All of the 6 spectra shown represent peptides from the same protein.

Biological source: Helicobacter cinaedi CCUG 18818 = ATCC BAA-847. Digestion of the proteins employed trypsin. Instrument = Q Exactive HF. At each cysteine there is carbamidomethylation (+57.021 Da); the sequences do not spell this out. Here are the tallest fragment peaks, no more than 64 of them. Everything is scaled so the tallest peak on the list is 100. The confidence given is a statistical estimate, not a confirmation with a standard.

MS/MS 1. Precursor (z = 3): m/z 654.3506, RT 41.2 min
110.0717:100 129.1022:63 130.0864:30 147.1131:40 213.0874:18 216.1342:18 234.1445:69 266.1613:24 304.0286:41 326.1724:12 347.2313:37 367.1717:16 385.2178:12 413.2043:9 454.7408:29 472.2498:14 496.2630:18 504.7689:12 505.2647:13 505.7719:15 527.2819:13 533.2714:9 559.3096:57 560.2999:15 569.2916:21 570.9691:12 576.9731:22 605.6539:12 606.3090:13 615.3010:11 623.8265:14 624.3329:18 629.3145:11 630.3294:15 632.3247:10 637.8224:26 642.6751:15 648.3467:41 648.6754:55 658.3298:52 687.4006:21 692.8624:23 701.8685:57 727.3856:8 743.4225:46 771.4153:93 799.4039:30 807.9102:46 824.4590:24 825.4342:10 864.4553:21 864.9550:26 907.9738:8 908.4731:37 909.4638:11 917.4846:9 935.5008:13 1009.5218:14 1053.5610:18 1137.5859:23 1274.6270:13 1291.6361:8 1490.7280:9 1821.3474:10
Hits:
#1 RVESWIHTQHKPDISK - 99%
Assignments: Imm-H 110.0717 | y1-H2O 129.1022 | y1-NH3 130.0864 | y1 147.1131 | PD internal 213.0874 | y2-H2O 216.1342 | y2 234.1445 | HK internal 266.1613 | PDI internal 326.1724 | y3 347.2313 | HTQ internal 367.1717 | b3 385.2178 | PDIS internal 413.2043 | b7++ 454.7408 | b4 472.2498 | b8-H2O++ 496.2630 | b8++ 505.2647 | y9++ 527.2819 | y5 559.3096 | b9++ 569.2916 | b10-NH3++ 629.3145 | b10++ 637.8224 | prec-H2O+++ 648.3467 | prec-NH3+++ 648.6754 | b5 658.3298 | y6 687.4006 | b11-H2O++ 692.8624 | b11++ 701.8685 | a6 743.4225 | b6 771.4153 | b13-NH3++ 799.4039 | b13++ 807.9102 | y7 824.4590 | b14++ 864.4553 | b14++ iso1 864.9550 | b15++ 907.9738 | b7 908.4731 | y8-NH3 935.5008 | b8 1009.5218 | y9 1053.5610 | b9 1137.5859 | b10 1274.6270

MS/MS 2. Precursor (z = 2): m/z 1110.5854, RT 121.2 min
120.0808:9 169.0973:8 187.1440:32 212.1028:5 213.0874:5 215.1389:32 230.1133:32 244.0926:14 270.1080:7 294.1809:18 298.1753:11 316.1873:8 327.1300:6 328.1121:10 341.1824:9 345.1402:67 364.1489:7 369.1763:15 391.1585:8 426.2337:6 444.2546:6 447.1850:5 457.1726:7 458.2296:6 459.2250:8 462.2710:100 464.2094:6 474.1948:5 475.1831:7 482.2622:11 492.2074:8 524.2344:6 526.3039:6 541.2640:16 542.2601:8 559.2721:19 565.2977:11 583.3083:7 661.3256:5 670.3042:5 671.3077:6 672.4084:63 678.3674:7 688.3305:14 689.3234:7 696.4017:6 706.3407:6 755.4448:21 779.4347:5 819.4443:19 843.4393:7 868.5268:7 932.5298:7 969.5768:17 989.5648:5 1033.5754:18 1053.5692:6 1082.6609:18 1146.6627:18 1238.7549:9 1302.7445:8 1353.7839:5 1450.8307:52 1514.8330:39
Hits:
#1 TLTQDFPDGVITLM(ox)PLPAFK - 99%
Assignments: Imm-F 120.0808 | PA internal 169.0973 | a2 187.1440 | TQ-H2O internal 212.1028 | PD internal 213.0874 | b2 215.1389 | TQ internal 230.1133 | QD internal 244.0926 | PDG internal 270.1080 | y2 294.1809 | b3-H2O 298.1753 | b3 316.1873 | TQD-H2O internal 327.1300 | TQD internal 345.1402 | PDGV internal 369.1763 | QDF internal 391.1585 | b4-H2O 426.2337 | TLM(ox)P internal 459.2250 | y4 462.2710 | DFPD internal 475.1831 | PDGVI internal 482.2622 | TQDF internal 492.2074 | PLPAF internal 526.3039 | b5-H2O 541.2640 | b5 559.2721 | PDGVIT internal 583.3083 | y6 672.4084 | b6-H2O 688.3305 | b6 706.3407 | y7-CH4SO 755.4448 | y7 819.4443 | y8-CH4SO 868.5268 | y8 932.5298 | y9-CH4SO 969.5768 | y9 1033.5754 | y10-CH4SO 1082.6609 | y10 1146.6627 | y12-CH4SO 1238.7549 | y12 1302.7445 | y13-CH4SO 1353.7839 | y14-CH4SO 1450.8307 | y14 1514.8330

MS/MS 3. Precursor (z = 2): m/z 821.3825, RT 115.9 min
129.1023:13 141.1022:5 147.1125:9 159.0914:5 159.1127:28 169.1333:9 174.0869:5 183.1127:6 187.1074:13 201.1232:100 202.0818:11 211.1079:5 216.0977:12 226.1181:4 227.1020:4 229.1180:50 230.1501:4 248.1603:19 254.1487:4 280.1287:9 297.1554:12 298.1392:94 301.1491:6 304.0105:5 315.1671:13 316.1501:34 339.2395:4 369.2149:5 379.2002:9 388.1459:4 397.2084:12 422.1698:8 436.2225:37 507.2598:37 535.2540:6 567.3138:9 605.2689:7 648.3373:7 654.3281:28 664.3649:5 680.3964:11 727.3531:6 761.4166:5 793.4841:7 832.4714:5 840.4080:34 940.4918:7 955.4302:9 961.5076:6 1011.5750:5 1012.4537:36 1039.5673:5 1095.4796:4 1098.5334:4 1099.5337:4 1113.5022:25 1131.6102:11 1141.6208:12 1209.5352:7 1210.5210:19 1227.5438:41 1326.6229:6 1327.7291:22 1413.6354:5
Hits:
#1 DLSVNTGDWFAGMTK - 99%
Assignments: y1-H2O 129.1023 | y1 147.1125 | Imm-W 159.0914 | SV-CO internal 159.1127 | SV internal 187.1074 | a2 201.1232 | b2-H2O 211.1079 | NT internal 216.0977 | b2 229.1180 | y2-H2O 230.1501 | y2 248.1603 | VNT-H2O internal 297.1554 | b3-H2O 298.1392 | SVN internal 301.1491 | VNT internal 315.1671 | b3 316.1501 | y3 379.2002 | NTGD internal 388.1459 | b4-H2O 397.2084 | y4 436.2225 | y5 507.2598 | y11-H2O++ 605.2689 | y6 654.3281 | y7 840.4080 | y8 955.4302 | y9 1012.4537 | y10 1113.5022 | y11-H2O 1209.5352 | y11-NH3 1210.5210 | y11 1227.5438 | y12 1326.6229 | y13 1413.6354

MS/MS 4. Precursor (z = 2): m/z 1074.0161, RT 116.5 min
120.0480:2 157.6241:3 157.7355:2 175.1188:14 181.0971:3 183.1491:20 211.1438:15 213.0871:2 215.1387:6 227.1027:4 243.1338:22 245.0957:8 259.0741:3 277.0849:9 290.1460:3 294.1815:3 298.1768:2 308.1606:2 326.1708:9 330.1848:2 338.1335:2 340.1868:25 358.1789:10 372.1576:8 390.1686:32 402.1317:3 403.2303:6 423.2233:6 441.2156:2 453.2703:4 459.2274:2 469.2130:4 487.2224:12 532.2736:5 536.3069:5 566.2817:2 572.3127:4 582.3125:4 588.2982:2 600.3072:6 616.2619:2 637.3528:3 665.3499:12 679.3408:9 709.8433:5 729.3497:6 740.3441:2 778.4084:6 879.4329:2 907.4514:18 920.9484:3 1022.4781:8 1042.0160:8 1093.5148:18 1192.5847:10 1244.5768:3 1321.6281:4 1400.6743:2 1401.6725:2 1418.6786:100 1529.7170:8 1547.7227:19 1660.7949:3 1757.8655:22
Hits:
#1 LEM(ox)PIEPEVADEVFELDR - 99%
Assignments: y1 175.1188 | PI-CO internal 183.1491 | PI internal 211.1438 | a2 215.1387 | EP internal 227.1027 | b2 243.1338 | M(ox)P internal 245.0957 | EM(ox)-H2O internal 259.0741 | EM(ox) internal 277.0849 | y2 290.1460 | b3-CH4SO 326.1708 | PIE internal 340.1868 | M(ox)PI internal 358.1789 | b3-H2O 372.1576 | b3 390.1686 | y3 403.2303 | b4-CH4SO 423.2233 | a4 459.2274 | b4-H2O 469.2130 | b4 487.2224 | y4 532.2736 | b5-CH4SO 536.3069 | PIEPE internal 566.2817 | a5 572.3127 | b5 600.3072 | b6-CH4SO 665.3499 | y5 679.3408 | y12++ 709.8433 | b6 729.3497 | y6 778.4084 | y15++ 879.4329 | y7 907.4514 | y8 1022.4781 | prec-CH4SO++ 1042.0160 | y9 1093.5148 | y10 1192.5847 | y11 1321.6281 | y12-H2O 1400.6743 | y12-H2O iso1 1401.6725 | y12 1418.6786 | y13-H2O 1529.7170 | y13 1547.7227 | y14 1660.7949 | y15 1757.8655

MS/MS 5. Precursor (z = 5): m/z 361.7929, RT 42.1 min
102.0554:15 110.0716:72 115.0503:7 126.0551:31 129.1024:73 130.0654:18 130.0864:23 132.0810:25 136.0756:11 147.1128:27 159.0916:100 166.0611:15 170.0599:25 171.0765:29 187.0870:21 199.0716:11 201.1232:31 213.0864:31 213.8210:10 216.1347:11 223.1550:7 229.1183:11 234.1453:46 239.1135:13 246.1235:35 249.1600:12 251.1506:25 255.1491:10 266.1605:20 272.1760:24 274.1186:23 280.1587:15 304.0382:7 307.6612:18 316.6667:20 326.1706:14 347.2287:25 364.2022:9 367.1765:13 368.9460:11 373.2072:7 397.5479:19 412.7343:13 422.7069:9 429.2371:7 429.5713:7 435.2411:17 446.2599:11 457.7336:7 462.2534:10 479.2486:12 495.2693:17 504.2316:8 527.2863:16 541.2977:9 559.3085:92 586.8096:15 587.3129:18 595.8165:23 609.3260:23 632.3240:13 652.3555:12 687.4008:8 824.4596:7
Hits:
#1 VESWIHTQHKPDISK - 99%
Assignments: Imm-E 102.0554 | Imm-H 110.0716 | y1-H2O 129.1024 | y1-NH3 130.0864 | y1 147.1128 | Imm-W 159.0916 | a2 201.1232 | PD internal 213.0864 | y2-H2O 216.1347 | IH-CO internal 223.1550 | b2 229.1183 | y2 234.1453 | HT internal 239.1135 | SW-CO internal 246.1235 | IH internal 251.1506 | HK internal 266.1605 | SW internal 274.1186 | y5++ 280.1587 | PDI internal 326.1706 | y3 347.2287 | y10+++ 397.5479 | y7++ 412.7343 | y11+++ 435.2411 | y4 462.2534 | TQHK internal 495.2693 | HTQH internal 504.2316 | y9++ 527.2863 | y5-H2O 541.2977 | y5 559.3085 | y10-H2O++ 586.8096 | y10-H2O++ iso1 587.3129 | y10++ 595.8165 | y11++ 652.3555 | y6 687.4008 | y7 824.4596

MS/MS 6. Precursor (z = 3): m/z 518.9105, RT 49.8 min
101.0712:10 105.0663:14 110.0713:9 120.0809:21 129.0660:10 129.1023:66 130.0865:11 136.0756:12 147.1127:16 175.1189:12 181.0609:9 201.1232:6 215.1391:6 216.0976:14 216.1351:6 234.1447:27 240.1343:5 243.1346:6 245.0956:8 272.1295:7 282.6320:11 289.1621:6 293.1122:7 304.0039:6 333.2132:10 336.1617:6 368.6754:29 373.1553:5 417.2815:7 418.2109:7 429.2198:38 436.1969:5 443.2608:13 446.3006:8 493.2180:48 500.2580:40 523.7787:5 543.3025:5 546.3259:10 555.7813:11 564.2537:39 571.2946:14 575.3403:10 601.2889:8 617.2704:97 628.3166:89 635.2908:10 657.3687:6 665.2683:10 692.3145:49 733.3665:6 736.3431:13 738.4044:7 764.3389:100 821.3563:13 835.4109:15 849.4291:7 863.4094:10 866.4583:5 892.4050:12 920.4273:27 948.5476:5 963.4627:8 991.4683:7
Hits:
#1 VMRDDFVGAAGM(ox)NR - 99%
Assignments: Imm-F 120.0809 | y1 175.1189 | y5++ 282.6320 | y2 289.1621 | y4-CH4SO 429.2198 | y3 436.1969 | y4 493.2180 | y5-CH4SO 500.2580 | y5 564.2537 | y6-CH4SO 571.2946 | b5 617.2704 | y7-CH4SO 628.3166 | y6 635.2908 | y7 692.3145 | a6 736.3431 | b6 764.3389 | a7 835.4109 | b7 863.4094 | b8 920.4273 | b9 991.4683
Likely also present: SQKVPM(ox)QYEIVSK/3 at m/z 518.27, with y1 147.1127 | b2 216.0976 | y2 234.1447 | y3 333.2132 | b4 443.2608 | y4 446.3006 | y5 575.3403 | y6 738.4044 | y7 866.4583

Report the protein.
Fumarate reductase iron-sulfur subunit (frdB, A0AAI8MPD6).

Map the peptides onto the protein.
TLTQDFPDGVITLMPLPAFK (85-104), DLSVNTGDWFAGMTK (108-122), RVESWIHTQHKPDISK (123-138), VESWIHTQHKPDISK (124-138), LEMPIEPEVADEVFELDR (139-156), VMRDDFVGAAGMNR (171-184).

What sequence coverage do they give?
The sequence coverage is 83 of 247 residues, equal to 34%.